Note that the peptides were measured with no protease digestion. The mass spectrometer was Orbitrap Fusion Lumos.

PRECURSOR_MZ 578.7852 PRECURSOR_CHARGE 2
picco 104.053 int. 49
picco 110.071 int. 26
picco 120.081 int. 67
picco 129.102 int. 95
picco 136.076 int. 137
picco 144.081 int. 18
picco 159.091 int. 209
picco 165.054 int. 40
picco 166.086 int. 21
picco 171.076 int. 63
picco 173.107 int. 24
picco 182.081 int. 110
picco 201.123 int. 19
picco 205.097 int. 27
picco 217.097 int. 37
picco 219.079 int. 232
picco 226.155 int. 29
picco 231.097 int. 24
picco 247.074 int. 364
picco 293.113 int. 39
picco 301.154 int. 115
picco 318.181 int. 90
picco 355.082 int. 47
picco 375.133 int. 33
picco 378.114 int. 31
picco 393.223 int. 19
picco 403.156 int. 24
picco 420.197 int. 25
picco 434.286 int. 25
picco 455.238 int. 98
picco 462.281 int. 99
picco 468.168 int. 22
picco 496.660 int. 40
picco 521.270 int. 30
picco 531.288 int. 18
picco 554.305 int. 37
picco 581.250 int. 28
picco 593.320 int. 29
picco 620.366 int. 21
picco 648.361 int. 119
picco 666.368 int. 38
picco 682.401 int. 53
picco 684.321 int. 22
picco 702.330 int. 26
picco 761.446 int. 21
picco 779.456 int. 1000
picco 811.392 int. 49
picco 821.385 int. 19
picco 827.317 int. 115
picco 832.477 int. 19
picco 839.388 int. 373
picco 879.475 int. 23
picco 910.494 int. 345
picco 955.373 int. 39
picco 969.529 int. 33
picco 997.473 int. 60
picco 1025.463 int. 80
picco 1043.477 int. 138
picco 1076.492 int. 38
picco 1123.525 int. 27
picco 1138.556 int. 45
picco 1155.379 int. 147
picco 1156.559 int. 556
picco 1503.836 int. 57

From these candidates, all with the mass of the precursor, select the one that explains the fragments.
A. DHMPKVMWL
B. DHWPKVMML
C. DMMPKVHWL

Option C: DMMPKVHWL.

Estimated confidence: 99%
Peak identities: 318.181 y2 | 455.238 y3 | 554.305 y4 | 682.401 y5 | 779.456 y6 | 910.494 y7 | 521.270 y8++ | 247.074 b2 | 378.114 b3 | 702.330 b6 | 839.388 b7 | 420.197 b7++ | 1025.463 b8 | 684.321 b6-H2O | 821.385 b7-H2O | 219.079 a2 | 811.392 a7 | 997.473 a8 | 1156.559 prec | 226.155 internal PK | 462.281 internal PKVH | 648.361 internal PKVHW | 104.053 imm. M | 110.071 imm. H | 159.091 imm. W